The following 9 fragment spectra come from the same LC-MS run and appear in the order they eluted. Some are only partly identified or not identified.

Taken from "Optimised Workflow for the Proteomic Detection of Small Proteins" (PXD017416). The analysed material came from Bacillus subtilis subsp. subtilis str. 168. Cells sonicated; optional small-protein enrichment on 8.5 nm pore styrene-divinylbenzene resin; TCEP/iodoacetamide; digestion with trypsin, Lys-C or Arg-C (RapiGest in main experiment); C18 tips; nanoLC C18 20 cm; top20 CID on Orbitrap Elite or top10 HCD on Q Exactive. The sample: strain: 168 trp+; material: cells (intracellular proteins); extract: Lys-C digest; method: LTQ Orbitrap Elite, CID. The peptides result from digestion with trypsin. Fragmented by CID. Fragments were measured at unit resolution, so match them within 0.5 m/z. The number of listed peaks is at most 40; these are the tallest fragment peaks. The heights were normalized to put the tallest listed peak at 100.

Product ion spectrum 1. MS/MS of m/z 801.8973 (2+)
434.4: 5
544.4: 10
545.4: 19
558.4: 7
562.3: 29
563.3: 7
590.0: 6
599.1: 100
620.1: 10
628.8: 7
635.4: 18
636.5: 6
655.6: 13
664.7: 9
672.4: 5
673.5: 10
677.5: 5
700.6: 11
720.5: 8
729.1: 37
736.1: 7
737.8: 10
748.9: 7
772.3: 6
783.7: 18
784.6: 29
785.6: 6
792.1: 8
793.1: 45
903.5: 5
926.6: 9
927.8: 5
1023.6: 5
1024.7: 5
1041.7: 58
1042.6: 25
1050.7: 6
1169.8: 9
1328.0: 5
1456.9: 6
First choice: (cam)-AYDHRILDQSAEK
Estimated confidence: highly likely
Mass error: +0.2 ppm | Protein match: Small ribosomal subunit protein uS10 (rpsJ, P21471)
Peak identities:
434.4: 5 y4
544.4: 10 b4
545.4: 19 y5-NH3
558.4: 7 ?
562.3: 29 y5
563.3: 7 y5+i
590.0: 6 y10-H2O²⁺
599.1: 100 y10²⁺
620.1: 10 b10-H2O²⁺
628.8: 7 ?
635.4: 18 ?
636.5: 6 ?
655.6: 13 b11-H2O²⁺
664.7: 9 b11²⁺
672.4: 5 a5
673.5: 10 ?
677.5: 5 y6
700.6: 11 b5
720.5: 8 ?
729.1: 37 b12²⁺ or y12-H2O²⁺
736.1: 7 ?
737.8: 10 ?
748.9: 7 ?
772.3: 6 ?
783.7: 18 ?
784.6: 29 ?
785.6: 6 ?
792.1: 8 ?
793.1: 45 prec-H2O²⁺
903.5: 5 y8
926.6: 9 b7
927.8: 5 b7+i
1023.6: 5 b8-H2O
1024.7: 5 b8-NH3
1041.7: 58 b8
1042.6: 25 b8+i
1050.7: 6 ?
1169.8: 9 b9
1328.0: 5 ?
1456.9: 6 ?

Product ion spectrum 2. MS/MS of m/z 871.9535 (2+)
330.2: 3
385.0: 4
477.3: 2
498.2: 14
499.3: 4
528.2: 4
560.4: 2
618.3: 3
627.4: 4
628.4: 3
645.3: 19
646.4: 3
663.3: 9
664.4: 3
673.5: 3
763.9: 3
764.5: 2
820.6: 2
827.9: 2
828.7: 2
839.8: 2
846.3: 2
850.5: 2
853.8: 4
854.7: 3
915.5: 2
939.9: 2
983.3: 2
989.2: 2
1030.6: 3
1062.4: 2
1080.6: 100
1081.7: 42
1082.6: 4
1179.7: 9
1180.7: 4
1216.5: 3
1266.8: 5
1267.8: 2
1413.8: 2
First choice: SELFSVPYFIE(cam)NLK
Estimated confidence: more likely than not
Peak identities:
330.2: 3 b3
385.0: 4 ?
477.3: 2 b4
498.2: 14 ?
499.3: 4 ?
528.2: 4 ?
560.4: 2 y4
618.3: 3 ?
627.4: 4 ?
628.4: 3 ?
645.3: 19 b6-H2O
646.4: 3 ?
663.3: 9 b6
664.4: 3 b6+i
673.5: 3 y5
763.9: 3 y12²⁺
764.5: 2 ?
820.6: 2 y6
827.9: 2 ?
828.7: 2 ?
839.8: 2 ?
846.3: 2 ?
850.5: 2 ?
853.8: 4 ?
854.7: 3 ?
915.5: 2 ?
939.9: 2 ?
983.3: 2 ?
989.2: 2 ?
1030.6: 3 ?
1062.4: 2 ?
1080.6: 100 y8
1081.7: 42 y8+i
1082.6: 4 ?
1179.7: 9 y9
1180.7: 4 y9+i
1216.5: 3 ?
1266.8: 5 y10
1267.8: 2 y10+i
1413.8: 2 y11

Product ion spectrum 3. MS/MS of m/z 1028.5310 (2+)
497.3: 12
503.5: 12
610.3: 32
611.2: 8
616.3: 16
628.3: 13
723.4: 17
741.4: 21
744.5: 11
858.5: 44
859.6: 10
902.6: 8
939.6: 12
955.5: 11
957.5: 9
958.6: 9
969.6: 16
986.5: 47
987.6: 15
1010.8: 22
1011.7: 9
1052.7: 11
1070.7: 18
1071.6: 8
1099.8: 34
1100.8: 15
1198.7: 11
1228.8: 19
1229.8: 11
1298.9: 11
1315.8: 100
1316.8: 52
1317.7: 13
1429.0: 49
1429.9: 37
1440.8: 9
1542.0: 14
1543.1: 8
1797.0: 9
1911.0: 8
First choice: EGAEQIISEIQNQLQN(deam)LK
Estimated confidence: about even
Could also be: EGAEQIISEIQNQLQ(deam)NLK (less likely)
Localization is not certain.
Protein match: Transition state regulatory protein AbrB (abrB, P08874)
Peak identities (first sequence):
497.3: 12 b5-H2O
503.5: 12 y4
610.3: 32 b6-H2O
611.2: 8 b6-H2O+i
616.3: 16 y5
628.3: 13 b6
723.4: 17 b7-H2O
741.4: 21 b7
744.5: 11 y6
858.5: 44 y7
859.6: 10 y7+i
902.6: 8 ?
939.6: 12 b9-H2O
955.5: 11 ?
957.5: 9 b9
958.6: 9 ?
969.6: 16 y8-NH3
986.5: 47 y8
987.6: 15 y8+i
1010.8: 22 ?
1011.7: 9 ?
1052.7: 11 b10-H2O
1070.7: 18 b10
1071.6: 8 b10+i
1099.8: 34 y9
1100.8: 15 y9+i
1198.7: 11 b11
1228.8: 19 y10
1229.8: 11 y10+i
1298.9: 11 ?
1315.8: 100 y11
1316.8: 52 y11+i
1317.7: 13 ?
1429.0: 49 y12
1429.9: 37 y12+i
1440.8: 9 b13
1542.0: 14 y13
1543.1: 8 y13+i
1797.0: 9 b16
1911.0: 8 ?

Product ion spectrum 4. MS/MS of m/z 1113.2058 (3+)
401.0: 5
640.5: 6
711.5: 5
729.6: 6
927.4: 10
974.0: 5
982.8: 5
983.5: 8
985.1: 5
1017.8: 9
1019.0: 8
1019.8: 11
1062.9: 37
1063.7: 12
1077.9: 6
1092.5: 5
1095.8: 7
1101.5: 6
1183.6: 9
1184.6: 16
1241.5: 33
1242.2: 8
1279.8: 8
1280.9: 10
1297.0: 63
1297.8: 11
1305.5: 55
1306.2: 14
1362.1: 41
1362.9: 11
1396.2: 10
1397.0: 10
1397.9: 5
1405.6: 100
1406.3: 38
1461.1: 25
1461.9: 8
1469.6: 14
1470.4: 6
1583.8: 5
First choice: unknown

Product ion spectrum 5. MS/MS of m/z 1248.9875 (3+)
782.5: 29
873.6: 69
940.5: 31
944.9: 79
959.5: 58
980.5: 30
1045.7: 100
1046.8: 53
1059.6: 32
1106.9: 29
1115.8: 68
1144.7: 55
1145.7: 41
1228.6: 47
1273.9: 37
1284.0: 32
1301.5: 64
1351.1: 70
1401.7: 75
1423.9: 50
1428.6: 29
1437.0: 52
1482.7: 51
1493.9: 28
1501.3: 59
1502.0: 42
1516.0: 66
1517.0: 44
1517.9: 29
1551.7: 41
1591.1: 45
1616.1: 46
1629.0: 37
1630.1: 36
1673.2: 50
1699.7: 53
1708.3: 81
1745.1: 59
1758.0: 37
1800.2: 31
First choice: LN(-nh3)GGAMRVPTPNVSLVDLVAELNQEVTAEEVNAALK
Estimated confidence: less likely
Peak identities:
782.5: 29 b8
873.6: 69 y8
940.5: 31 ?
944.9: 79 ?
959.5: 58 b19²⁺
980.5: 30 b10
1045.7: 100 y10
1046.8: 53 y10+i
1059.6: 32 ?
1106.9: 29 b22-H2O²⁺
1115.8: 68 b22²⁺
1144.7: 55 y11
1145.7: 41 y11+i
1228.6: 47 y23²⁺
1273.9: 37 y12
1284.0: 32 ?
1301.5: 64 b25²⁺
1351.1: 70 b26²⁺
1401.7: 75 y13 or b27²⁺
1423.9: 50 ?
1428.6: 29 ?
1437.0: 52 b28²⁺
1482.7: 51 y28²⁺
1493.9: 28 ?
1501.3: 59 b29²⁺
1502.0: 42 ?
1516.0: 66 y14
1517.0: 44 y14+i
1517.9: 29 ?
1551.7: 41 ?
1591.1: 45 ?
1616.1: 46 ?
1629.0: 37 y15
1630.1: 36 y15+i
1673.2: 50 ?
1699.7: 53 ?
1708.3: 81 b33²⁺
1745.1: 59 ?
1758.0: 37 y16
1800.2: 31 b35²⁺

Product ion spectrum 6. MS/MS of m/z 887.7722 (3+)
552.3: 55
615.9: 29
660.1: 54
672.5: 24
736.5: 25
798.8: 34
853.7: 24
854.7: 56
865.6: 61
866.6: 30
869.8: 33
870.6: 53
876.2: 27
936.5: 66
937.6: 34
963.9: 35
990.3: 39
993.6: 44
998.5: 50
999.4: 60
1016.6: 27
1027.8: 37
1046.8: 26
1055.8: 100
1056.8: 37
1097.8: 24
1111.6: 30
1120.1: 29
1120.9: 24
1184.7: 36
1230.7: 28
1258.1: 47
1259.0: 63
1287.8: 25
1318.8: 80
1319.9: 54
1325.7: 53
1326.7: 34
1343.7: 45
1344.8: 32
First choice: (cam)-EERMENGIVDLPATLAEALEEFK
Estimated confidence: less likely
Could also be: EERME(cam)NGIVDLPATLAEALEEFK (less likely); EE(cam)RMENGIVDLPATLAEALEEFK (less likely); E(cam)ERMENGIVDLPATLAEALEEFK (less likely)
Localization is not certain.
Peak identities (first sequence):
552.3: 55 y4
615.9: 29 b10²⁺
660.1: 54 y12²⁺
672.5: 24 b11²⁺
736.5: 25 y6
798.8: 34 ?
853.7: 24 ?
854.7: 56 ?
865.6: 61 y7
866.6: 30 y7+i
869.8: 33 ?
870.6: 53 ?
876.2: 27 ?
936.5: 66 y8
937.6: 34 y8+i
963.9: 35 b17²⁺
990.3: 39 ?
993.6: 44 ?
998.5: 50 ?
999.4: 60 b18²⁺
1016.6: 27 b8
1027.8: 37 ?
1046.8: 26 b19-H2O²⁺
1055.8: 100 b19²⁺
1056.8: 37 ?
1097.8: 24 ?
1111.6: 30 ?
1120.1: 29 b20²⁺
1120.9: 24 ?
1184.7: 36 b21²⁺
1230.7: 28 b10
1258.1: 47 b22²⁺
1259.0: 63 ?
1287.8: 25 ?
1318.8: 80 y12
1319.9: 54 y12+i
1325.7: 53 ?
1326.7: 34 ?
1343.7: 45 b11
1344.8: 32 b11+i

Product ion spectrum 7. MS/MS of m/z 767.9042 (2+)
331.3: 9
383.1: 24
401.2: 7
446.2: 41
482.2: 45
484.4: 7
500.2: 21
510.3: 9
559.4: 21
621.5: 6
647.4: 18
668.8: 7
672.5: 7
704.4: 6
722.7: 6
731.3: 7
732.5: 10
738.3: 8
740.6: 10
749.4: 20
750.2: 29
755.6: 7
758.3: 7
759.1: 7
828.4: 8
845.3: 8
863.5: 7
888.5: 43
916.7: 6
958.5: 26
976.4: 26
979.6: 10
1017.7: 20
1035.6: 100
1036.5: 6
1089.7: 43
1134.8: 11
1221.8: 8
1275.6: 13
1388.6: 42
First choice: (fo)-AVDSVFDTILDALK
Estimated confidence: highly likely
Mass error: +0.8 ppm | Protein match: DNA-binding protein HU 1 (hbs, P08821)
Peak identities:
331.3: 9 y3
383.1: 24 b4-H2O
401.2: 7 b4
446.2: 41 y4
482.2: 45 b5-H2O
484.4: 7 ?
500.2: 21 b5
510.3: 9 ?
559.4: 21 y5
621.5: 6 ?
647.4: 18 b6
668.8: 7 y12²⁺
672.5: 7 y6
704.4: 6 ?
722.7: 6 ?
731.3: 7 ?
732.5: 10 ?
738.3: 8 ?
740.6: 10 ?
749.4: 20 ?
750.2: 29 ?
755.6: 7 y7-H2O
758.3: 7 ?
759.1: 7 prec-H2O²⁺
828.4: 8 ?
845.3: 8 b8-H2O
863.5: 7 b8
888.5: 43 y8
916.7: 6 ?
958.5: 26 b9-H2O
976.4: 26 b9
979.6: 10 ?
1017.7: 20 y9-H2O
1035.6: 100 y9
1036.5: 6 y9+i
1089.7: 43 b10
1134.8: 11 y10
1221.8: 8 y11
1275.6: 13 b12
1388.6: 42 b13

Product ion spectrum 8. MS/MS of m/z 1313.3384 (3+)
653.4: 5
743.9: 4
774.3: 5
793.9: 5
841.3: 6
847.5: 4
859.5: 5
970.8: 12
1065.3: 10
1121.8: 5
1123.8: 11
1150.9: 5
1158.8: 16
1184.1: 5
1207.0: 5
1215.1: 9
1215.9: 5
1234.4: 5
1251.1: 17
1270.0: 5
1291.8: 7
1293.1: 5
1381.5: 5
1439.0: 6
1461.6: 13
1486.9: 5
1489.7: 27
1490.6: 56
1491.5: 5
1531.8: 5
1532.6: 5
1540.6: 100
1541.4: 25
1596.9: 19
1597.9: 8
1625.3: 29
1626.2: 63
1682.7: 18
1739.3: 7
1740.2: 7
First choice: FLEADIGITGC(cam)NFAIADTGSVSLVTNEGN(deam)GRLVSTLPK
Estimated confidence: more likely than not
Could also be: FLEADIGITGC(cam)NFAIADTGSVSLVTN(deam)EGNGRLVSTLPK (less likely)
Localization is not certain.
Protein match: Lactate utilization protein B (lutB, O07021)
Peak identities (first sequence):
653.4: 5 ?
743.9: 4 ?
774.3: 5 ?
793.9: 5 ?
841.3: 6 ?
847.5: 4 ?
859.5: 5 b8
970.8: 12 y9
1065.3: 10 y31³⁺
1121.8: 5 ?
1123.8: 11 ?
1150.9: 5 ?
1158.8: 16 y23²⁺
1184.1: 5 ?
1207.0: 5 ?
1215.1: 9 y24²⁺
1215.9: 5 ?
1234.4: 5 ?
1251.1: 17 y25²⁺
1270.0: 5 ?
1291.8: 7 b12
1293.1: 5 ?
1381.5: 5 y27²⁺
1439.0: 6 b13
1461.6: 13 y28²⁺
1486.9: 5 y14
1489.7: 27 y29²⁺
1490.6: 56 ?
1491.5: 5 ?
1531.8: 5 ?
1532.6: 5 ?
1540.6: 100 y30²⁺
1541.4: 25 ?
1596.9: 19 y31²⁺
1597.9: 8 ?
1625.3: 29 y32²⁺
1626.2: 63 ?
1682.7: 18 ?
1739.3: 7 ?
1740.2: 7 ?

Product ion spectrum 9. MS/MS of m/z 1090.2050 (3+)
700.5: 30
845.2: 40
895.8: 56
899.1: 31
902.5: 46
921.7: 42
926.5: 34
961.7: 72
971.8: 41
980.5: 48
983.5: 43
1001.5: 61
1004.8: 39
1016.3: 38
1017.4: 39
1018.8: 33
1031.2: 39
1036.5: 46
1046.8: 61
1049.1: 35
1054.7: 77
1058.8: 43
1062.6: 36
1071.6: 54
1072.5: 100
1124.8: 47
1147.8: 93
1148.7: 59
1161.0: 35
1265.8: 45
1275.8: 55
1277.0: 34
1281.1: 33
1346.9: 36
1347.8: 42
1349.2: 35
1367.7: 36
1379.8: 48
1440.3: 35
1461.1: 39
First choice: SIM(ox)GLMSLAVSTGTEVTLIAQ(deam)GEDEQEALEK picked at isotope +1
Estimated confidence: less likely
Could also be: SIMGLM(ox)SLAVSTGTEVTLIAQGEDEQEALEK picked at isotope +2 (less likely); SIM(ox)GLMSLAVSTGTEVTLIAQGEDEQEALEK picked at isotope +2 (less likely); SIM(ox)GLMSLAVSTGTEVTLIAQGEDEQ(deam)EALEK picked at isotope +1 (less likely)
Peak identities (first sequence):
700.5: 30 ?
845.2: 40 ?
895.8: 56 ?
899.1: 31 ?
902.5: 46 ?
921.7: 42 ?
926.5: 34 ?
961.7: 72 y8
971.8: 41 ?
980.5: 48 ?
983.5: 43 ?
1001.5: 61 ?
1004.8: 39 ?
1016.3: 38 ?
1017.4: 39 ?
1018.8: 33 ?
1031.2: 39 y19²⁺
1036.5: 46 ?
1046.8: 61 ?
1049.1: 35 ?
1054.7: 77 ?
1058.8: 43 ?
1062.6: 36 ?
1071.6: 54 ?
1072.5: 100 ?
1124.8: 47 ?
1147.8: 93 y10
1148.7: 59 y10+i
1161.0: 35 ?
1265.8: 45 ?
1275.8: 55 ?
1277.0: 34 ?
1281.1: 33 ?
1346.9: 36 ?
1347.8: 42 y12
1349.2: 35 ?
1367.7: 36 ?
1379.8: 48 ?
1440.3: 35 b28²⁺
1461.1: 39 y28²⁺